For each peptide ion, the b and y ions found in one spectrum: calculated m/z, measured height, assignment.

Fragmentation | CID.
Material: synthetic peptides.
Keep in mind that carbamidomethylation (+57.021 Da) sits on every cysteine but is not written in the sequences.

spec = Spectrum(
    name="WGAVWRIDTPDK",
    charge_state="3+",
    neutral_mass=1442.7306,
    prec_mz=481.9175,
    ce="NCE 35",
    mz=[147.113, 230.624, 244.108, 262.140, 288.137, 315.145, 344.679, 359.193, 378.701, 414.214, 422.730, 435.243, 460.240, 492.756, 515.769, 543.280, 565.304, 575.267, 591.806, 600.293, 629.333, 649.320, 688.351],
    height=[40, 50, 80, 20, 10, 90, 210, 100, 40, 110, 370, 40, 340, 60, 260, 30, 330, 330, 40, 599, 999, 679, 180],
    annotation=["y1", "y4++", "b2", "y2", "y5++", "b3", "y6++", "y3", "b6++", "b4", "y7++", "b7++", "y4", "b8++", "y8++", "b9++", "y9++", "y5", "b10++", "b5", "y11++", "b11++", "y6"]
)

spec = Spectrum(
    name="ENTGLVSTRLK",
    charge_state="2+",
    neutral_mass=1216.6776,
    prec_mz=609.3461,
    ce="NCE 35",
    mz=[244.093, 345.140, 416.298, 437.279, 479.751, 487.803, 515.246, 517.346, 536.293, 544.825, 604.378, 703.446, 816.530, 873.552, 958.495, 974.599, 1071.579],
    height=[36, 71, 71, 36, 71, 321, 107, 214, 71, 392, 428, 999, 178, 321, 107, 178, 178],
    annotation=["b2", "b3", "y3", "y8++", "b9++", "y9++", "b5", "y4", "b10++", "y10++", "y5", "y6", "y7", "y8", "b9", "y9", "b10"]
)

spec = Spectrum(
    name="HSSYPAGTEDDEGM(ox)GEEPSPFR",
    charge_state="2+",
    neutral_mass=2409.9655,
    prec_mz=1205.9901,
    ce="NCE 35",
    mz=[419.240, 475.194, 603.325, 643.283, 732.367, 801.353, 861.410, 918.432, 930.395, 968.897, 1045.422, 1050.429, 1093.945, 1122.488, 1137.461, 1160.449, 1251.531, 1289.492, 1366.558, 1481.585, 1493.549, 1610.628, 1679.613, 1711.675, 1768.697, 1808.655, 1839.734, 1936.786],
    height=[62, 375, 999, 187, 437, 125, 62, 375, 250, 999, 749, 312, 187, 562, 250, 937, 999, 312, 874, 312, 125, 187, 125, 62, 250, 312, 125, 812],
    annotation=["y3", "b4", "y5", "b6", "y6", "b8", "y7", "y8", "b9", "y18++", "b10", "y19++", "y20++", "y10", "y21++", "b11", "y11", "b12", "y12", "y13", "b14", "y14", "b16", "y15", "y16", "b17", "y17", "y18"]
)

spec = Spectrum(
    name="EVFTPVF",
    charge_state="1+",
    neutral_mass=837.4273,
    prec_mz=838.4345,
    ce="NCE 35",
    mz=[265.155, 362.207, 376.187, 463.255, 477.234, 574.287, 610.324, 673.356],
    height=[10, 999, 30, 160, 200, 40, 140, 410],
    annotation=["y2", "y3", "b3", "y4", "b4", "b5", "y5", "b6"]
)

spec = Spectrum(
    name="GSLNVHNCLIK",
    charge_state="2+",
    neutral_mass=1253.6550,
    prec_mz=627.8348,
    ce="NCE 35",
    mz=[260.197, 372.188, 373.281, 392.710, 442.245, 471.256, 498.240, 499.266, 533.312, 554.782, 555.808, 599.324, 608.315, 647.354, 722.358, 784.413, 882.389, 883.482, 995.473, 997.525, 1108.557, 1110.609],
    height=[37, 61, 49, 37, 37, 122, 37, 317, 122, 24, 305, 122, 207, 402, 73, 999, 49, 256, 171, 171, 402, 12],
    annotation=["y2", "b4", "y3", "y6++", "y7++", "b5", "b9++", "y8++", "y4", "b10++", "y9++", "y10++", "b6", "y5", "b7", "y6", "b8", "y7", "b9", "y8", "b10", "y9"]
)

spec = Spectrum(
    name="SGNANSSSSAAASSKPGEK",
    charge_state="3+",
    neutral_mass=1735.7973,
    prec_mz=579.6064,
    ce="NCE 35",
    mz=[259.104, 330.141, 366.698, 402.217, 430.230, 444.184, 473.254, 516.770, 531.216, 558.325, 560.286, 603.802, 645.357, 647.318, 704.339, 705.280, 731.332, 732.389, 739.858, 795.853, 796.879, 803.426, 825.390],
    height=[60, 110, 10, 10, 30, 30, 20, 30, 260, 20, 110, 290, 10, 579, 999, 120, 80, 30, 629, 20, 230, 20, 30],
    annotation=["b3", "b4", "y7++", "y8++", "y4", "b5", "y10++", "y11++", "b6", "y5", "y12++", "y13++", "y6", "y14++", "y15++", "b8", "b17++", "y7", "y16++", "b18++", "y17++", "y8", "y18++"]
)

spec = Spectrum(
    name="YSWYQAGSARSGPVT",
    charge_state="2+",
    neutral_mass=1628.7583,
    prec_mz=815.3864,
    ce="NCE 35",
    mz=[316.187, 373.208, 437.182, 460.240, 515.767, 597.299, 600.245, 616.341, 657.797, 687.378, 690.339, 706.323, 728.304, 733.855, 755.857, 774.410, 799.341, 831.432, 856.362, 902.469, 943.394, 1014.432, 1030.528, 1170.533, 1193.591, 1257.565, 1314.586, 1379.670],
    height=[70, 40, 100, 100, 10, 60, 90, 460, 30, 330, 390, 80, 190, 140, 869, 270, 200, 999, 70, 849, 70, 150, 519, 410, 270, 140, 210, 20],
    annotation=["y3", "y4", "b3", "y5", "y11++", "y12++", "b4", "y6", "b12++", "y7", "y13++", "b13++", "b5", "y14++", "b14++", "y8", "b6", "y9", "b7", "y10", "b8", "b9", "y11", "b10", "y12", "b11", "b12", "y13"]
)

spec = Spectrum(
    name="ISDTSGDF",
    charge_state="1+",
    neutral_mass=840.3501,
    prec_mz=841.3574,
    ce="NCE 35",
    mz=[281.113, 316.150, 338.135, 417.198, 425.167, 504.230, 526.214, 561.251, 641.241, 676.278, 728.273],
    height=[20, 20, 20, 180, 70, 100, 150, 200, 220, 999, 80],
    annotation=["y2", "b3", "y3", "b4", "y4", "b5", "y5", "b6", "y6", "b7", "y7"]
)

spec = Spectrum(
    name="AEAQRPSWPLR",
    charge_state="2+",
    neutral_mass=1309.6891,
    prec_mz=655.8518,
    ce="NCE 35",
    mz=[201.087, 272.124, 385.256, 456.264, 512.254, 520.293, 556.284, 571.335, 620.333, 740.369, 755.420, 926.448, 1023.501, 1136.585],
    height=[20, 10, 70, 20, 20, 10, 999, 30, 10, 30, 410, 150, 10, 170],
    annotation=["b2", "b3", "y3", "y7++", "b9++", "y8++", "b5", "y4", "y10++", "b7", "y6", "b8", "b9", "b10"]
)

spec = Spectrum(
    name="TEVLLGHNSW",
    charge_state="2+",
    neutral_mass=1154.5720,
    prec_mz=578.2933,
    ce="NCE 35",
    mz=[205.097, 231.098, 292.129, 330.166, 406.172, 413.714, 443.250, 463.248, 476.248, 543.231, 556.334, 600.253, 613.356, 713.337, 750.414, 826.421, 864.457, 925.489, 951.489],
    height=[210, 500, 90, 460, 50, 20, 350, 130, 140, 80, 569, 999, 40, 619, 70, 579, 130, 559, 709],
    annotation=["y1", "b2", "y2", "b3", "y3", "y7++", "b4", "y8++", "b9++", "y4", "b5", "y5", "b6", "y6", "b7", "y7", "b8", "y8", "b9"]
)